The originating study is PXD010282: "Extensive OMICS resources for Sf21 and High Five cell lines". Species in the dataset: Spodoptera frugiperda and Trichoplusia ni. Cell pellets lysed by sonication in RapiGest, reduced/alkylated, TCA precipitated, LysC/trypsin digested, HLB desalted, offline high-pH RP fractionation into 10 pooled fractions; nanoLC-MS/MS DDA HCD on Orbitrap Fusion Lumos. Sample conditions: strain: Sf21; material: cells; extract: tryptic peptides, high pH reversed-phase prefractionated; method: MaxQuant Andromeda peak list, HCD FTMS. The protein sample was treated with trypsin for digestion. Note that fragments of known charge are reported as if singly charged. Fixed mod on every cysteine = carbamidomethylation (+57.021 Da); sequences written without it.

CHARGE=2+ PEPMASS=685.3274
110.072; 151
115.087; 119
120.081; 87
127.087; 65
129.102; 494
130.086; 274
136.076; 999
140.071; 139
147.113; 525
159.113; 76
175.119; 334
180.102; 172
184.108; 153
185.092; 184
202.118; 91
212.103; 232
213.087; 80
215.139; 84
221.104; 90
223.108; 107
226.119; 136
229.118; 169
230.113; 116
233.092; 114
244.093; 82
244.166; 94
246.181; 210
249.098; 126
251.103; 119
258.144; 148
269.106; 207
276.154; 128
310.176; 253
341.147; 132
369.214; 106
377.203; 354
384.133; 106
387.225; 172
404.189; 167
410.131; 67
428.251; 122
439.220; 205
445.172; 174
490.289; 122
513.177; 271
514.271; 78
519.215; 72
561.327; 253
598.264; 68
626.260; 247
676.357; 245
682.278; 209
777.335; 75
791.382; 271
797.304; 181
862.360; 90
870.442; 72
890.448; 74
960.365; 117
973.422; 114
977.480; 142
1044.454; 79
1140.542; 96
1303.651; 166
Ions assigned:
147.11: y1 +K
276.15: y2 +E
377.20: y3 +T
490.29: y4 +I
561.33: y5 +A
676.36: y6 +N[+0.9840]
791.38: y7 +D
890.45: y8 +V
977.48: y9 +S
1140.54: y10 +Y
230.11: b2 +QT
129.10: y1-H2O
130.09: y1-NH3
258.14: y2-H2O
212.10: b2-H2O
213.09: b2-NH3
862.36: b8-H2O
202.12: a2
136.08: imm(Y)
Peptide: QTYSVDN[+0.9840]AITEK
Confidence: 0.99
Mods: deamidation on N7; Elemental formula: C58H92N14O24; Share of listed intensity explained: 43%; Cleavages seen: 10 of 11; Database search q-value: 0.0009; Source protein: Beta-galactosidase (SFRICE_014378, A0A2H1WN59); Observed mass: 1368.640 Da; Stretches of unproven order: Q1-T2